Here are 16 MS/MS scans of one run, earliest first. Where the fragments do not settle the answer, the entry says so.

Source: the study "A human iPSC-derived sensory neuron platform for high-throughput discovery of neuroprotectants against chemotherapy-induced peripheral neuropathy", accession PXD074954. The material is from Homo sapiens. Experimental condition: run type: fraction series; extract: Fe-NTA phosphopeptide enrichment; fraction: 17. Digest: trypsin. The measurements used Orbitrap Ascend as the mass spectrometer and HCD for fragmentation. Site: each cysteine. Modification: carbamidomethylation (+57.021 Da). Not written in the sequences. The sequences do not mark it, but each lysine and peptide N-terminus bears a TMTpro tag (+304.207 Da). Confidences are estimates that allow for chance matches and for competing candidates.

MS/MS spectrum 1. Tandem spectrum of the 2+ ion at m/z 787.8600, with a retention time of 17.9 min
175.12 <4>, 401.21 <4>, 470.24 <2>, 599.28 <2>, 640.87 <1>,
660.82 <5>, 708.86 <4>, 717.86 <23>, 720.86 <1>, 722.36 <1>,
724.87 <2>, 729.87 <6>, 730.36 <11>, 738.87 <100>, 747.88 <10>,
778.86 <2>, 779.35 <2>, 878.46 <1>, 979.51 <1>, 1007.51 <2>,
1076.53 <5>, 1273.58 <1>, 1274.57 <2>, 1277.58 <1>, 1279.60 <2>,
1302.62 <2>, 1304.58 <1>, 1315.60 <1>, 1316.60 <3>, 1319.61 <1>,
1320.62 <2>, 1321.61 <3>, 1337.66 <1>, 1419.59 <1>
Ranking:
* SGSGERES[+79.9663]PER: 90%
Precursor error: -0.2 ppm
Bond coverage: 5 of 10
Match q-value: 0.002
Neutral mass: 1573.705 Da
Specificity: one end was not made by the enzyme
Order not fixed by the main ion series: S1-E5, P9-E10
Labelled peaks:
ion	m/z
y1+	175.12
y3+	401.21
y4-H3PO4+	470.24
y5-H3PO4+	599.28
b5+	722.36
precursor-H3PO4++	738.87
precursor-H2O++	778.86
precursor-NH3++	779.35
b6+	878.46
a7+	979.51
b7+	1007.51
b8-H3PO4+	1076.53
b10-H3PO4+	1302.62

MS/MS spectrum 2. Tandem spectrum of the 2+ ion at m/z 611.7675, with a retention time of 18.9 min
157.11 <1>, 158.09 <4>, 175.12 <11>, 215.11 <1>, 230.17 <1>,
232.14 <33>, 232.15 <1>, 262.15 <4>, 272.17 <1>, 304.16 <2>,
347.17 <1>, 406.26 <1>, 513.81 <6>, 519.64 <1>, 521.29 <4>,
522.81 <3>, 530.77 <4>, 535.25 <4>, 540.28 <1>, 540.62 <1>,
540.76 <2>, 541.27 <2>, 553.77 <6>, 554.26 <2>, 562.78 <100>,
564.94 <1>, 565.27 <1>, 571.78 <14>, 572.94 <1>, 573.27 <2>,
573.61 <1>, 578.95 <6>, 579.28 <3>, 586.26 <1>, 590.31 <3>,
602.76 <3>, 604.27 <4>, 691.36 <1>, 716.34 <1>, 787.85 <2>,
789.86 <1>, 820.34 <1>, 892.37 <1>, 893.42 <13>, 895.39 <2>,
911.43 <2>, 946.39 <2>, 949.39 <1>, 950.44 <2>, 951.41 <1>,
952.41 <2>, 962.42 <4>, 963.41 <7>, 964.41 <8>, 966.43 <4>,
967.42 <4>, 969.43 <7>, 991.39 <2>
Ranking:
* TDS[+79.9663]TSDGR: 98%
Precursor error: +0.4 ppm
Bond coverage: 6 of 7
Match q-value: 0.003
Neutral mass: 1221.520 Da
Order not fixed by the main ion series: T4-S5
Labelled peaks:
ion	m/z
y1-H2O+	157.11
y1-NH3+	158.09
y1+	175.12
y2-NH3+	215.11
y2+	232.14
y3+	347.17
b1+	406.26
b2+	521.29
y5+	535.25
precursor-H3PO4++	562.78
b3-H3PO4+	590.31
precursor-H2O++	602.76
y6-H3PO4+	604.27
b4-H3PO4+	691.36
b6-H3PO4+	893.42
b7-H3PO4+	950.44
b6+	991.39

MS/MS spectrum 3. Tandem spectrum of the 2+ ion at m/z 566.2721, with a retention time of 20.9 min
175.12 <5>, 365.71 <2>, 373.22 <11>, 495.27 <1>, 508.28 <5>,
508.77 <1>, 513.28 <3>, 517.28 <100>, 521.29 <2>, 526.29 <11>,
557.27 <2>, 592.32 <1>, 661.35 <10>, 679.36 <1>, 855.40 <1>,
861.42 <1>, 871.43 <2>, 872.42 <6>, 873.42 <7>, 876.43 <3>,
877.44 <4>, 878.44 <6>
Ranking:
* SEAS[+79.9663]PTR: 90%
* SEASPT[+79.9663]R: 5%
These differ only in where the modification sits.
Precursor error: +0.3 ppm
Bond coverage: 4 of 6
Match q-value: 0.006
Neutral mass: 1130.530 Da
Specificity: one end was not made by the enzyme
Order not fixed by the main ion series: S1-E2, P5-T6
Labelled peaks for the leading candidate:
ion	m/z
y1+	175.12
y3+	373.22
y5-H3PO4+	513.28
precursor-H3PO4++	517.28
b2+	521.29
precursor-H2O++	557.27
b3+	592.32
b4-H3PO4+	661.35

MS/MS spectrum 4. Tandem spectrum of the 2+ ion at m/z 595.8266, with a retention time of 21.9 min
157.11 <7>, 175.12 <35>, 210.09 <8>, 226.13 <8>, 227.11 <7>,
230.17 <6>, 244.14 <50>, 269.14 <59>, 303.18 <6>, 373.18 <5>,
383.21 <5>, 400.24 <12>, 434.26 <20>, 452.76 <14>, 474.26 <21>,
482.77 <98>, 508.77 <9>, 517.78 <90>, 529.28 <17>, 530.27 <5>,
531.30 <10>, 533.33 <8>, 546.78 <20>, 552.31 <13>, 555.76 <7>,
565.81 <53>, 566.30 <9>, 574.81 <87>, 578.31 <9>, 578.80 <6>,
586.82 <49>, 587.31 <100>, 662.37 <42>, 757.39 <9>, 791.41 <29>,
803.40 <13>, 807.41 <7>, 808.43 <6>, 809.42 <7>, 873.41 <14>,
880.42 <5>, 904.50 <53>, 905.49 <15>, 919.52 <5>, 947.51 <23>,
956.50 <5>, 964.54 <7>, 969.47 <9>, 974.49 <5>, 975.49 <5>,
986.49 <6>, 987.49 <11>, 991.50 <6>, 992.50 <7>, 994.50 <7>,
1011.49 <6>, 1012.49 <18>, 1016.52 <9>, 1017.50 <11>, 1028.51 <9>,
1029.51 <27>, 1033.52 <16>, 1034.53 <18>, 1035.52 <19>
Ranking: unassigned
Neutral mass: 1189.639 Da

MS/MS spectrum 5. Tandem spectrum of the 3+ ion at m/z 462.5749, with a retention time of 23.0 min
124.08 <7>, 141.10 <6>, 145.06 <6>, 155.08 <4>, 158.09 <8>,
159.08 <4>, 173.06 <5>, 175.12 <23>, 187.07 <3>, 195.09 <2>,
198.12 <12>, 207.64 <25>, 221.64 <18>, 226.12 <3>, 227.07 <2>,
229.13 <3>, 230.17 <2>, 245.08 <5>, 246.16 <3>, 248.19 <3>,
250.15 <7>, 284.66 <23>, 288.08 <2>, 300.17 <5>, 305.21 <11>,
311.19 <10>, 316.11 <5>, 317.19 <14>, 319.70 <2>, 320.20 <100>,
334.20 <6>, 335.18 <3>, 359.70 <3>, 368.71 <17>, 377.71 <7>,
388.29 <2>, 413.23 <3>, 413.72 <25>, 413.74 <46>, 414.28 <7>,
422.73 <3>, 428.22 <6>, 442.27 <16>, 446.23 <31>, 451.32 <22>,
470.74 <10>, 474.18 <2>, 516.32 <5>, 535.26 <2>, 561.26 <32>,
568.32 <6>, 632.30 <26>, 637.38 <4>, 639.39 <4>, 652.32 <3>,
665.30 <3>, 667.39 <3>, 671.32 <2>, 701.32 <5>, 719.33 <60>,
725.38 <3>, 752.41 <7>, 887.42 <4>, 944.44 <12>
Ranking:
* HGS[-18.0106]VSADEAAR: 90%
Precursor error: +0.6 ppm
Bond coverage: 10 of 10
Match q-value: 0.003
Neutral mass: 1384.703 Da
Order not fixed by the main ion series: none
Labelled peaks:
ion	m/z
y1-NH3+	158.09
internal SA	159.08
y1+	175.12
internal AD	187.07
b1++	221.64
internal GS[-18.0106]V	226.12
internal DE-H2O	227.07
y2-NH3+	229.13
internal DE	245.08
y2+	246.16
b2++	250.15
b3++	284.66
y3-NH3+	300.17
cleaved tag	305.21
internal ADE	316.11
y3+	317.19
b4++	334.20
b5-H2O++	368.71
b5++	377.71
b6++	413.23
a1+	414.28
y4-H2O+	428.22
b1+	442.27
y4+	446.23
b7++	470.74
b8++	535.26
y5+	561.26
b3+	568.32
y6+	632.30
a4+	639.39
b4+	667.39
y7-H2O+	701.32
y7+	719.33
y9+	887.42
y10+	944.44

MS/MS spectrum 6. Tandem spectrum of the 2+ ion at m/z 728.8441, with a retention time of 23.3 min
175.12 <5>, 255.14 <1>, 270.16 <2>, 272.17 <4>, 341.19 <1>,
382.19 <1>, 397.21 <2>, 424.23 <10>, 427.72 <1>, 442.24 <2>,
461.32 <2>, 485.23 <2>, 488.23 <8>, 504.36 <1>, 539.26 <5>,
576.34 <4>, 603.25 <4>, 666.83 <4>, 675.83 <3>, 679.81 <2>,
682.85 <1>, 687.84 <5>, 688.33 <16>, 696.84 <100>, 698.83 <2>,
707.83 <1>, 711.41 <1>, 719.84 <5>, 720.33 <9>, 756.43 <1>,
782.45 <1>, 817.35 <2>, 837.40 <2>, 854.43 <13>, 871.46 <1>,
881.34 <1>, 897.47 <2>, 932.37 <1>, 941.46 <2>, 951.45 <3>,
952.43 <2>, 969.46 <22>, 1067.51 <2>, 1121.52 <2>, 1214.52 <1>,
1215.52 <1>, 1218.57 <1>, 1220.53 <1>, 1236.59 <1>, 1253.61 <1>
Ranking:
* RDYDDM[+15.9949]S[-18.0106]PR: 90%
Precursor error: -0.0 ppm
Bond coverage: 7 of 8
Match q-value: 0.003
Neutral mass: 1455.674 Da
Order not fixed by the main ion series: Y3-D4
Labelled peaks:
ion	m/z
y1+	175.12
y2-NH3+	255.14
y2+	272.17
y3+	341.19
y4-CH4SO+	424.23
b4++	427.72
b1+	461.32
b5++	485.23
y4+	488.23
y5-CH4SO+	539.26
b2+	576.34
y5+	603.25
precursor-CH4SO++	696.84
a3+	711.41
precursor-H2O++	719.84
precursor-NH3++	720.33
y7-CH4SO+	817.35
b4-NH3+	837.40
b4+	854.43
y7+	881.34
y8-CH4SO+	932.37
a5+	941.46
b5-H2O+	951.45
b5-NH3+	952.43
b5+	969.46
b7-CH4SO+	1121.52
b8-CH4SO+	1218.57

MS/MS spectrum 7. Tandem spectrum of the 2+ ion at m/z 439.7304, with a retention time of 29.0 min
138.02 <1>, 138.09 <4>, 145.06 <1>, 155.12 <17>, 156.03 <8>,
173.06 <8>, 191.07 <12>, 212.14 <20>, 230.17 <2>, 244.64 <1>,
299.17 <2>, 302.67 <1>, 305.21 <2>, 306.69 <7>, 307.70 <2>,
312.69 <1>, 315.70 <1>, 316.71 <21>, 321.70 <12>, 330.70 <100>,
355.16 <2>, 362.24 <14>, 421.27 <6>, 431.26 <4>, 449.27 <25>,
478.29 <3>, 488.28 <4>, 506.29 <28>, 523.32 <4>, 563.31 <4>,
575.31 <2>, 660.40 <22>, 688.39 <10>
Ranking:
* GSGS[-18.0106]LDG: 80%
* something unlisted: 20%
Neutral mass: 877.446 Da
Labelled peaks:
ion	m/z
y2-H2O+	173.06
y2+	191.07
cleaved tag	305.21
y4-H2O+	355.16
b1+	362.24
a2+	421.27
b2-H2O+	431.26
b2+	449.27
a3+	478.29
b3-H2O+	488.28
b3+	506.29
b4+	575.31
a5+	660.40
b5+	688.39

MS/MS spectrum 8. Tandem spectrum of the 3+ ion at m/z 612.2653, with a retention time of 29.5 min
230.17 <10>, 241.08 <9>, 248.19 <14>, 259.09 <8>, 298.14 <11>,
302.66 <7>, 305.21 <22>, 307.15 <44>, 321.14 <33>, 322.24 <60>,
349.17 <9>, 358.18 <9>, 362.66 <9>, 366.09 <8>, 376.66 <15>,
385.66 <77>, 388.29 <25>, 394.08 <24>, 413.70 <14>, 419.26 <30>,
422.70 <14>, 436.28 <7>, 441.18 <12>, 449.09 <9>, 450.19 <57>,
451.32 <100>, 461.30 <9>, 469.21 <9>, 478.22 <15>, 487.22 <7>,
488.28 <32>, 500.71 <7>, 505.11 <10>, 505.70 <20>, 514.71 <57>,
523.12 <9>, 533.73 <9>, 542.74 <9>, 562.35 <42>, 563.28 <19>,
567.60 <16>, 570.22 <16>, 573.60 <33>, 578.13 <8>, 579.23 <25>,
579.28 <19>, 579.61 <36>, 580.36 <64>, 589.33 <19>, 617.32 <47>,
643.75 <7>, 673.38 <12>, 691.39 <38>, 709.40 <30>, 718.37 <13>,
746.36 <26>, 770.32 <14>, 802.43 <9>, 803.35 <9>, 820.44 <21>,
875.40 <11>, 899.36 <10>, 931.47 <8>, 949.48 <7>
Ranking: unknown
Neutral mass: 1833.774 Da

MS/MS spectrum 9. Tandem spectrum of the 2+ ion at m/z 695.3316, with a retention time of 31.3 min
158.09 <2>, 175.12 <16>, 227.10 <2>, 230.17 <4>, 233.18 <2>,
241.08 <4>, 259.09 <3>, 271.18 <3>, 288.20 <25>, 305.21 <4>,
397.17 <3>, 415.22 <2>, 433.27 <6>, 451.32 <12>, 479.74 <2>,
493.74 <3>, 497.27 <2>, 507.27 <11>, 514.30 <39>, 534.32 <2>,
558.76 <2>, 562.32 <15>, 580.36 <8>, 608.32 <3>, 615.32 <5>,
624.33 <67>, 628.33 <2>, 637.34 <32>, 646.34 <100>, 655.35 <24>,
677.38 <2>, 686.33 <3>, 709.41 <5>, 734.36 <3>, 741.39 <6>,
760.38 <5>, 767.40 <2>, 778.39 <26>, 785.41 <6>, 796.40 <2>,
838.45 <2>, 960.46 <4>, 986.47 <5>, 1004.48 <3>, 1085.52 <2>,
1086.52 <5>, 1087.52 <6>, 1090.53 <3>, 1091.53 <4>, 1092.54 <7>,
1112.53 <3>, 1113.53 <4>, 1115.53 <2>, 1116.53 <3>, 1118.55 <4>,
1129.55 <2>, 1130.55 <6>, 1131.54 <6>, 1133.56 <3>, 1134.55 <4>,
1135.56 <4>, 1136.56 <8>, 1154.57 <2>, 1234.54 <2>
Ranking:
* SDTTS[+79.9663]PELR: 90%
* SDTT[+79.9663]SPELR: 5%
These differ only in where the modification sits.
Precursor error: -1.6 ppm
Bond coverage: 5 of 8
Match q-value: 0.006
Neutral mass: 1388.649 Da
Specificity: one end was not made by the enzyme
Order not fixed by the main ion series: S1-D2, T4-S5, P6-E7
Labelled peaks for the leading candidate:
ion	m/z
y1-NH3+	158.09
y1+	175.12
internal PE	227.10
y2-NH3+	271.18
y2+	288.20
cleaved tag	305.21
y4-NH3+	497.27
b2+	507.27
y4+	514.30
b3+	608.32
precursor-H3PO4++	646.34
precursor-H2O++	686.33
b5-H3PO4+	778.39
y7-H3PO4+	785.41
b7-H3PO4+	1004.48

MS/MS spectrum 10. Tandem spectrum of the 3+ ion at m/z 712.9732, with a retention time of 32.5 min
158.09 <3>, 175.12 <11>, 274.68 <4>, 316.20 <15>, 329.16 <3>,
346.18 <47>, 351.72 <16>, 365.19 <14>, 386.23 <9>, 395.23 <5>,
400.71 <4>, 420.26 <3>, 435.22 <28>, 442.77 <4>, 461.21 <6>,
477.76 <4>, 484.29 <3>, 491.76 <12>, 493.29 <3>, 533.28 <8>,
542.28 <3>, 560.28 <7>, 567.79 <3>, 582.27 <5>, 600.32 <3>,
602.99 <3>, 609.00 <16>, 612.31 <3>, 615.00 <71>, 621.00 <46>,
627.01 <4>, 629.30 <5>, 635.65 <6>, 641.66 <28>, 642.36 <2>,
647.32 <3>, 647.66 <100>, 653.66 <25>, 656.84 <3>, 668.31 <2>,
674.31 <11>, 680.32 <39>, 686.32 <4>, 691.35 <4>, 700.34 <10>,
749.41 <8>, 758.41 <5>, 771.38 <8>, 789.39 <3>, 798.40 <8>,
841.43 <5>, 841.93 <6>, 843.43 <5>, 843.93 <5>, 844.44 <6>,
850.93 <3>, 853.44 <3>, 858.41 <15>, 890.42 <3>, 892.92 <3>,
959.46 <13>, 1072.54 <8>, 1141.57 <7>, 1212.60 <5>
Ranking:
* SRT[+79.9663]AS[+79.9663]LTSAAS[+79.9663]VDGNR: 75%
* S[+79.9663]RTAS[+79.9663]LTSAAS[+79.9663]VDGNR: 20%
These differ only in where the modification sits.
Neutral mass: 2135.898 Da
Labelled peaks for the leading candidate:
ion	m/z
y1-NH3+	158.09
y1+	175.12
b2++	274.68
b3-H3PO4++	316.20
y3-NH3+	329.16
y3+	346.18
b4-H3PO4++	351.72
b3++	365.19
b4++	400.71
b5-H3PO4++	435.22
y4+	461.21
b6-H3PO4++	491.76
b7-H3PO4++	542.28
y5+	560.28
b7-H2O++	582.27
y6-H3PO4+	629.30
b10-H3PO4++	656.84
precursor-H3PO4+++	680.32
y7-H3PO4+	700.34
y8-H3PO4+	771.38
y9-H3PO4+	858.41
y10-H3PO4+	959.46
y11-H3PO4+	1072.54

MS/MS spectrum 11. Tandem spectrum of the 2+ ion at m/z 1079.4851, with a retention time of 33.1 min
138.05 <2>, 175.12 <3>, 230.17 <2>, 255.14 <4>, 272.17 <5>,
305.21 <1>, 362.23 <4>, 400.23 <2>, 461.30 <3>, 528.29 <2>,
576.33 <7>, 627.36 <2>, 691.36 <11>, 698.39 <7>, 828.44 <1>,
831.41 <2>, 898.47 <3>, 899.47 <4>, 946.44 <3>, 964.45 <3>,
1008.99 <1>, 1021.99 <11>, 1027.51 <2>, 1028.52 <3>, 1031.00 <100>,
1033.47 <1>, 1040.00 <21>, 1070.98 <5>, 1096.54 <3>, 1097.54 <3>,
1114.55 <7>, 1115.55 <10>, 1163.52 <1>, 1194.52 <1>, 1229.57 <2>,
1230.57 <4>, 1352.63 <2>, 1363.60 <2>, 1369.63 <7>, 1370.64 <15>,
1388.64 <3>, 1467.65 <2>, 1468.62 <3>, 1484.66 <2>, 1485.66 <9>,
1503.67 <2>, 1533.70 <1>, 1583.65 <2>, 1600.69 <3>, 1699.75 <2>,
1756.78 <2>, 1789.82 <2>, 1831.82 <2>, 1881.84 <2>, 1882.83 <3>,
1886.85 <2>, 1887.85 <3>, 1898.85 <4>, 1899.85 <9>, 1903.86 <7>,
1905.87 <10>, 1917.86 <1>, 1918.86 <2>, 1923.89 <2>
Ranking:
* GVDDGT[+79.9663]DSEAEAVQQPR: 85%
* GVDDGTDS[+79.9663]EAEAVQQPR: 10%
These differ only in where the modification sits.
Precursor error: +0.4 ppm
Bond coverage: 14 of 16
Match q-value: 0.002
Neutral mass: 2156.956 Da
Specificity: one end was not made by the enzyme
Order not fixed by the main ion series: G5-T6, A10-E11
Labelled peaks for the leading candidate:
ion	m/z
y1+	175.12
y2-NH3+	255.14
y2+	272.17
cleaved tag	305.21
b1+	362.23
y3+	400.23
b2+	461.30
y4+	528.29
b3+	576.33
y5+	627.36
b4+	691.36
y6+	698.39
b6-H3PO4+	831.41
y8+	898.47
y8+ isotope	899.47
b7-H3PO4+	946.44
y9+	1027.51
b8-H3PO4+	1033.47
y10-H2O+	1096.54
y10-H2O+ isotope	1097.54
y10+	1114.55
y10+ isotope	1115.55
y11+	1229.57
y13-H3PO4+	1369.63
y14-H3PO4+	1484.66

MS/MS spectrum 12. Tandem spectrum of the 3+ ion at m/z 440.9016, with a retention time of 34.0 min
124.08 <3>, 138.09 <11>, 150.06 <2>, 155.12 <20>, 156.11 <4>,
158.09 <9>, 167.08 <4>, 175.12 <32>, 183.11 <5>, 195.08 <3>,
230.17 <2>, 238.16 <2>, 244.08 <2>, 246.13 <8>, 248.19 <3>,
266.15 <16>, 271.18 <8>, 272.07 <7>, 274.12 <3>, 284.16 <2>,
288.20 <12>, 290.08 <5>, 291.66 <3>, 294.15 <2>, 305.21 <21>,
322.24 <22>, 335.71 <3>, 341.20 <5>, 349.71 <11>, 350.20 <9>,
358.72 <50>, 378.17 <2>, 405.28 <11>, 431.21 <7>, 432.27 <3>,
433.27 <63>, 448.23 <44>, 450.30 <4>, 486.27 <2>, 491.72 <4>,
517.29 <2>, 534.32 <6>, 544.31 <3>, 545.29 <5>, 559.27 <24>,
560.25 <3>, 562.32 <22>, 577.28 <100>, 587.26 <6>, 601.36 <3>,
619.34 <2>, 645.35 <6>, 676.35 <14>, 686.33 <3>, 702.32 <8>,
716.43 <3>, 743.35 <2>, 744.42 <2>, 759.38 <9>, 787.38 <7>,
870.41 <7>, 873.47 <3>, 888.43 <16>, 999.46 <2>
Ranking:
* QET[-18.0106]VECLR: 90%
Precursor error: +0.1 ppm
Bond coverage: 7 of 7
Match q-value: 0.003
Neutral mass: 1319.683 Da
Order not fixed by the main ion series: none
Labelled peaks:
ion	m/z
internal T[-18.0106]V-CO	155.12
y1-NH3+	158.09
y1+	175.12
internal T[-18.0106]V	183.11
internal CL-CO	246.13
y2-NH3+	271.18
internal EC-H2O	272.07
internal CL	274.12
y2+	288.20
internal EC	290.08
cleaved tag	305.21
a1+	405.28
y3-NH3+	431.21
b1+	433.27
y3+	448.23
a2+	534.32
b2-H2O+	544.31
b2-NH3+	545.29
y4-H2O+	559.27
y4-NH3+	560.25
b2+	562.32
y4+	577.28
b3+	645.35
y5+	676.35
a4+	716.43
b4+	744.42
y6+	759.38
y7-H2O+	870.41
b5+	873.47
y7+	888.43

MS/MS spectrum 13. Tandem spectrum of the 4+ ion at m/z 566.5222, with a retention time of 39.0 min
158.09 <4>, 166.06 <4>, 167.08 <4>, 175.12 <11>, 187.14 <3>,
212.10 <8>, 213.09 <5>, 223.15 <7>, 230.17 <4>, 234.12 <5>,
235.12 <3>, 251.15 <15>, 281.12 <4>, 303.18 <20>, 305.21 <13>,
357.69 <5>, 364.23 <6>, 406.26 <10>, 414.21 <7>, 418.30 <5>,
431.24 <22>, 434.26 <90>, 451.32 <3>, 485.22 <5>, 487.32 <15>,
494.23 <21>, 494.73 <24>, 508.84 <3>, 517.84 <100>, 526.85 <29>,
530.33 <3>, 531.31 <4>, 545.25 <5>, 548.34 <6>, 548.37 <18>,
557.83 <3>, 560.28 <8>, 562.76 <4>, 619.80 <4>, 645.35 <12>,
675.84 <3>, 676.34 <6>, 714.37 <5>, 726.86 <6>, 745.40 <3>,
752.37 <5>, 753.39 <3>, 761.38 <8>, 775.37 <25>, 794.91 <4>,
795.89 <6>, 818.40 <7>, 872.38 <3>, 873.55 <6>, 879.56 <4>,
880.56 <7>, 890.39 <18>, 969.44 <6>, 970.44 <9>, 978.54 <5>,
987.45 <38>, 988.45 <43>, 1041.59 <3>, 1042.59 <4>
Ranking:
* EPNS[+79.9663]TILHPN[+0.9840]GGTEQGAR: 90%
Precursor error: -0.2 ppm
Bond coverage: 12 of 17
Neutral mass: 2262.060 Da
Order not fixed by the main ion series: S4-T5, G11-T13, G16-A17
Labelled peaks:
ion	m/z
y1-NH3+	158.09
y1+	175.12
internal PN	212.10
internal PN[+0.9840]	213.09
internal LH-CO	223.15
internal HP	235.12
internal LH	251.15
y3+	303.18
cleaved tag	305.21
internal ILH	364.23
a1+	406.26
y4-NH3+	414.21
y4+	431.24
b1+	434.26
y10-H2O++	485.22
y10++	494.23
y10++ isotope	494.73
b2+	531.31
y5+	560.28
y11++	562.76
b3+	645.35
y13++	675.84
b4-H3PO4+	714.37
y8+	775.37
y9-H2O+	872.38
y9+	890.39
y10-H2O+	969.44
y10+	987.45
y10+ isotope	988.45
b7-H3PO4+	1041.59
b7-H3PO4+ isotope	1042.59

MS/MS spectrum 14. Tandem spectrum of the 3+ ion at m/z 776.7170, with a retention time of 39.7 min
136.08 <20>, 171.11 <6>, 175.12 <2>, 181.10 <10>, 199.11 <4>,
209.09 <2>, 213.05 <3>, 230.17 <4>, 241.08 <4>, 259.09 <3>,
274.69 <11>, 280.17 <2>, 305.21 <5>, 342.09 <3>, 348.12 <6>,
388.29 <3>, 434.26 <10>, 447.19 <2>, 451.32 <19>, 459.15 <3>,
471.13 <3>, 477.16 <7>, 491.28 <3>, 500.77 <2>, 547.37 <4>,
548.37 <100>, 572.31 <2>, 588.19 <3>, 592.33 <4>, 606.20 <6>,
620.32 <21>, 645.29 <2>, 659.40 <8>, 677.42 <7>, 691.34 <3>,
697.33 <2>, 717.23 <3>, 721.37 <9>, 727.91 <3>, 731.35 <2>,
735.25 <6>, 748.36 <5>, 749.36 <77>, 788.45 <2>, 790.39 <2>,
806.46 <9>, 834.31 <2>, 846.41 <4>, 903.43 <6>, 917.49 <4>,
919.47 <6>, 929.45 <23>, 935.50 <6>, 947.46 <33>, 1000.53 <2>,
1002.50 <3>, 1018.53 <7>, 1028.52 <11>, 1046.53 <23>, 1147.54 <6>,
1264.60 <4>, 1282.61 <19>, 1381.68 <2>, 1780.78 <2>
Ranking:
* EGEEPTVYS[-18.0106]DEEEPK: 80%
* EGEEPTVYSD[-18.0106]EEEPK: 5%
These differ only in where the modification sits.
Neutral mass: 2327.129 Da
Labelled peaks for the leading candidate:
ion	m/z
immonium Y	136.08
internal PT-CO	171.11
internal PT-H2O	181.10
internal PT	199.11
internal EE-H2O	241.08
internal EE	259.09
y2++	274.69
cleaved tag	305.21
internal YS[-18.0106]D	348.12
b1+	434.26
internal VYS[-18.0106]D	447.19
y1+	451.32
internal YS[-18.0106]DE	477.16
b2+	491.28
y2+	548.37
a3+	592.33
b3+	620.32
internal PTVYS[-18.0106]D	645.29
y3-H2O+	659.40
y3+	677.42
y9++	691.34
a4+	721.37
b4-H2O+	731.35
b4+	749.36
y4-H2O+	788.45
y11++	790.39
y4+	806.46
b5+	846.41
y5-H2O+	917.49
a6+	919.47
b6-H2O+	929.45
y5+	935.50
b6+	947.46
a7+	1018.53
b7-H2O+	1028.52
b7+	1046.53
y8-H2O+	1264.60
y8+	1282.61
y9+	1381.68
b13+	1780.78

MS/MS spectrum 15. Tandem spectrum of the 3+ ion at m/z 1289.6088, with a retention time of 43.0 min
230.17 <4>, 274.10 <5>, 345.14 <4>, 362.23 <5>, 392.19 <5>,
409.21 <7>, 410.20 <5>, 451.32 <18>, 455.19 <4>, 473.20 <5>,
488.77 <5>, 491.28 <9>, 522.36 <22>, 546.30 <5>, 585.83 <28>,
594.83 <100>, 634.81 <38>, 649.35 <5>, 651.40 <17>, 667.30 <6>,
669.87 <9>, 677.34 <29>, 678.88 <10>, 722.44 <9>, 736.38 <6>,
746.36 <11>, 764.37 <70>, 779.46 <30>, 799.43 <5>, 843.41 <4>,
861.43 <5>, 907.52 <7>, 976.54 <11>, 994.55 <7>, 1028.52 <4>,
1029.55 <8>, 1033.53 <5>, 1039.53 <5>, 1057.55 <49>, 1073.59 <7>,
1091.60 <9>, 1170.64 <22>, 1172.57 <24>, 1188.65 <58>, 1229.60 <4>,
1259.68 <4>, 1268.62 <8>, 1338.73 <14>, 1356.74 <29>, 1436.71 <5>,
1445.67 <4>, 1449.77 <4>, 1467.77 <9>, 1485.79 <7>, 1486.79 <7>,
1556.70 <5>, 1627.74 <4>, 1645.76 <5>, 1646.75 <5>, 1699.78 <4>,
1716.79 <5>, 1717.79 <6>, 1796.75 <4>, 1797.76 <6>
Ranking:
* GEGESPPVN[+0.9840]GT[+79.9663]DEAAGATGDAIEPAPPSQGAEAK: 90%
Precursor error: +0.5 ppm
Bond coverage: 21 of 33
Neutral mass: 3865.805 Da
Order not fixed by the main ion series: G3-E4, P7-V8, T11-A15, G16-I22
Labelled peaks:
ion	m/z
internal GES	274.10
internal ATGD	345.14
b1+	362.23
internal PPVN[+0.9840]	409.21
internal PPSQ	410.20
y1+	451.32
y7-H2O++	488.77
b2+	491.28
y2+	522.36
y8++	546.30
y9-H2O++	585.83
y9++	594.83
a4+	649.35
y3+	651.40
y11-H2O++	669.87
b4+	677.34
y11++	678.88
y4+	722.44
a5+	736.38
b5-H2O+	746.36
b5+	764.37
y5+	779.46
b6-H2O+	843.41
b6+	861.43
y6+	907.52
y7-H2O+	976.54
y7+	994.55
a8+	1029.55
b8-H2O+	1039.53
b8+	1057.55
y8-H2O+	1073.59
y8+	1091.60
y9-H2O+	1170.64
b9+	1172.57
y9+	1188.65
b10+	1229.60
y10+	1259.68
y11-H2O+	1338.73
y11+	1356.74
y12-H2O+	1467.77
y12+	1485.79
y12+ isotope	1486.79
b13-H3PO4+	1556.70
b14-H3PO4+	1627.74
b15+	1796.75
b15+ isotope	1797.76

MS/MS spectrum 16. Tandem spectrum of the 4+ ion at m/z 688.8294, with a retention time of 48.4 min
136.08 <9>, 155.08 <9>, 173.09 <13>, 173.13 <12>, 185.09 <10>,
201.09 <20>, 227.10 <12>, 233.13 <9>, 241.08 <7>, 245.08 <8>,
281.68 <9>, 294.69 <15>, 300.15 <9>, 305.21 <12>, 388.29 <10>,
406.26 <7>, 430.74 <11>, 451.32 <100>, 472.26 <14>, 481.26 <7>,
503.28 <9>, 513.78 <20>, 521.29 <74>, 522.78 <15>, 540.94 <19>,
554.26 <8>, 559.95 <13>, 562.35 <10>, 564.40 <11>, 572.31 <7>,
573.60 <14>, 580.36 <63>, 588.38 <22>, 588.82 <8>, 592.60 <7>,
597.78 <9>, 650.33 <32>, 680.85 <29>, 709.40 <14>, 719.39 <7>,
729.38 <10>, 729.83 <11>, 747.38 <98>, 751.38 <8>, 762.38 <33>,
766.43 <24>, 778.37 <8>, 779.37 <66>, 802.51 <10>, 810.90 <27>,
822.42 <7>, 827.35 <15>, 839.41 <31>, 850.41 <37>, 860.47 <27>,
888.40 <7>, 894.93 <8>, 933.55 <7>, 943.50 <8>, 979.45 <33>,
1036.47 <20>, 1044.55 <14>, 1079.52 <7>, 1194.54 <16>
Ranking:
* SEPELTT[+79.9663]VAEVDESN[+0.9840]GEEK: 90%
Precursor error: +0.5 ppm
Bond coverage: 7 of 18
Neutral mass: 2751.288 Da
Order not fixed by the main ion series: S1-E2, P3-E4, T6-N15
Labelled peaks:
ion	m/z
internal AE-CO	173.09
internal AE	201.09
internal EP	227.10
internal DE	245.08
y2-H2O++	281.68
internal VAE	300.15
cleaved tag	305.21
y1+	451.32
b2-H2O+	503.28
b2+	521.29
y2-H2O+	562.35
y2+	580.36
y8-H2O++	597.78
y3+	709.40
a4+	719.39
b4-H2O+	729.38
b4+	747.38
y4+	766.43
b5+	860.47
b6-H2O+	943.50
b7-H3PO4+	1044.55
y7-H2O+	1079.52
y8-H2O+	1194.54